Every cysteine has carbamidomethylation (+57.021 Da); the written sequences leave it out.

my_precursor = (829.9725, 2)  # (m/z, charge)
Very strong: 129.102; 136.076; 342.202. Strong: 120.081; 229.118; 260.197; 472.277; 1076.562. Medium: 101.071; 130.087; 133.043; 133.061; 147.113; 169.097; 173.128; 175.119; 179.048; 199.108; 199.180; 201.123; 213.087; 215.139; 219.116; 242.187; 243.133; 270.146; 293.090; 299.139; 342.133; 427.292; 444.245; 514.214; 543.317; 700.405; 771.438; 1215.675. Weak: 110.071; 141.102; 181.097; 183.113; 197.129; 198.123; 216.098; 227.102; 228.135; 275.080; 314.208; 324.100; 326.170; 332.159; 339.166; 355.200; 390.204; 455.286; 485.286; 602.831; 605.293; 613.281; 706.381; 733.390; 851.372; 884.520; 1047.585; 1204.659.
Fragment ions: 147.113 is y1 +K, 260.197 is y2 +I, 472.277 is y4 +PD, 543.317 is y5 +A, 706.381 is y6 +Y, 1076.562 is y10, 1204.659 is y11 +K, 602.831 is y11^2, 229.118 is b2 +LD, 342.202 is b3 +L, 455.286 is b4 +I, 129.102 is y1-18, 130.087 is y1-17, 242.187 is y2-18, 201.123 is a2, 314.208 is a3, 427.292 is a4, 326.170 is int(PDI), 332.159 is int(YAP), 605.293 is int(PSSVYA), 136.076 is imm. Y
Sequence: LDLIKPSSVYAPDIK
Est. probability: 99%
Modifications: none | Formula: C77H127N17O23 | Backbone bonds with an ion: 9 of 14 | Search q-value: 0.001 | Order not fixed by the main ion series: L1-D2, P6-V9, P12-D13

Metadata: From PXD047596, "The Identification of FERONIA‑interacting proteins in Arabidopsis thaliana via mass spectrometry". Sample organism: Arabidopsis thaliana. The protein sample was treated with trypsin for digestion. For these measurements the instrument was Q Exactive HF-X and fragmentation was done by HCD.